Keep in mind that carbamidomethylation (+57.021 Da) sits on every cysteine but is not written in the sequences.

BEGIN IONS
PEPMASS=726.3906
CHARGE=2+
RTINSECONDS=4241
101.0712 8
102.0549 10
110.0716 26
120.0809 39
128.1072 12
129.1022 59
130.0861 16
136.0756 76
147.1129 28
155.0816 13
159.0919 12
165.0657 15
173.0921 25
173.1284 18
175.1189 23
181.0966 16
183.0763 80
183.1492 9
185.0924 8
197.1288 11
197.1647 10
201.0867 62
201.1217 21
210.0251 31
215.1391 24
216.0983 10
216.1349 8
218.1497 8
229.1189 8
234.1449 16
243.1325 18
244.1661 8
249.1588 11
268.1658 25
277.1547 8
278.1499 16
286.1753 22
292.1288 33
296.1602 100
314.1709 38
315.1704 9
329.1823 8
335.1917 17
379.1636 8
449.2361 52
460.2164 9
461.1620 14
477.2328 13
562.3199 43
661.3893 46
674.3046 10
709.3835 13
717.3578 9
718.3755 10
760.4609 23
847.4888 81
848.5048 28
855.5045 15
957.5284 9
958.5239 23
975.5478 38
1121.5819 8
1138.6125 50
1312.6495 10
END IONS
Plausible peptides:
1. (+42.01)-ASIYQSVVINTSK: 0.90
Modifications: acetylation on the N-terminus
Molecular formula: C64H106N16O22
Error: -0.1 ppm
Bond coverage: 11 of 12
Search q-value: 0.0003
Neutral mass: 1450.767 Da
Annotated peaks: {"101.0712": "immonium Q", "129.1022": "y(1)-H2O", "130.0861": "y(1)-NH3", "136.0756": "immonium Y", "147.1129": "y(1)", "173.0921": "a(2)", "173.1284": "internal-SI-CO", "183.0763": "b(2)-H2O", "201.0867": "b(2)", "201.1217": "internal-SI", "216.0983": "internal-QS", "216.1349": "y(2)-H2O", "234.1449": "y(2)", "249.1588": "internal-IY-CO", "277.1547": "internal-IY", "286.1753": "a(3)", "292.1288": "internal-YQ", "296.1602": "b(3)-H2O", "314.1709": "b(3)", "329.1823": "internal-INT", "335.1917": "y(3)", "379.1636": "internal-YQS", "449.2361": "y(4)", "477.2328": "b(4)", "562.3199": "y(5)", "661.3893": "y(6)", "760.4609": "y(7)", "847.4888": "y(8)", "957.5284": "y(9)-H2O", "958.5239": "y(9)-NH3", "975.5478": "y(9)", "1121.5819": "y(10)-NH3", "1138.6125": "y(10)"}

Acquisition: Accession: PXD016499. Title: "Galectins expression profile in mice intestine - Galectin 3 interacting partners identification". The sample under study is from Mus musculus. Conditions of this sample: strain: C57BL/6; material: jejunum enterocytes. Cleaved with trypsin. Acquired with HCD fragmentation.